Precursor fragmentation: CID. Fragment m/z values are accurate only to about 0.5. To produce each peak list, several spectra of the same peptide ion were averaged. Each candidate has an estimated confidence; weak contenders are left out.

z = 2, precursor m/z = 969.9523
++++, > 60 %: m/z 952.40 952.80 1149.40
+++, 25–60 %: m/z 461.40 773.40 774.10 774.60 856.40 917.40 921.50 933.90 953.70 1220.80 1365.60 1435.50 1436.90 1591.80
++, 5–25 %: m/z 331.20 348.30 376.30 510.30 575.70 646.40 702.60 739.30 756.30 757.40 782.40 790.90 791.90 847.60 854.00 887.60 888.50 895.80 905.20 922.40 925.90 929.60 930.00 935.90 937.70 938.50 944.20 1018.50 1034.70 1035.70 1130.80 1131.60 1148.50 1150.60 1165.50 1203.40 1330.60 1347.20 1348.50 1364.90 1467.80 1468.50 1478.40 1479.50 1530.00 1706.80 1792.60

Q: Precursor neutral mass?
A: The neutral mass is 1937.890 Da, from (m/z − 1.00728) × 2.

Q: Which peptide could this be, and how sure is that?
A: NNFQSQADLM[+15.9949]QANINSK
P(correct): 0.99
Other possibilities: -

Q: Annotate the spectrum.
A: {"y3-NH3": 331.20, "y3 or a3": 348.30, "b3": 376.30, "y4": 461.40, "y10++ or y5": 575.70, "y6": 646.40, "b7-NH3": 773.40, "y7": 774.60, "y14++": 782.40, "y15++": 856.40, "b8-H2O": 887.60, "b8-NH3": 888.50, "y8": 921.50, "y8 isotope": 922.40, "b9": 1018.50, "y9": 1034.70, "y9 isotope": 1035.70, "y10-H2O": 1131.60, "b10-NH3": 1148.50, "y10": 1149.40, "y10 isotope": 1150.60, "b10": 1165.50, "y11": 1220.80, "y12": 1348.50, "b12": 1364.90, "y13": 1435.50, "b14": 1591.80}

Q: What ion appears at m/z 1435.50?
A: Identity of m/z 1435.50: y13 - the last 13 residues (SQADLMQANINSK), charge 1+.

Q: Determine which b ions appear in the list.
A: b3, b9, b10, b12 and b14.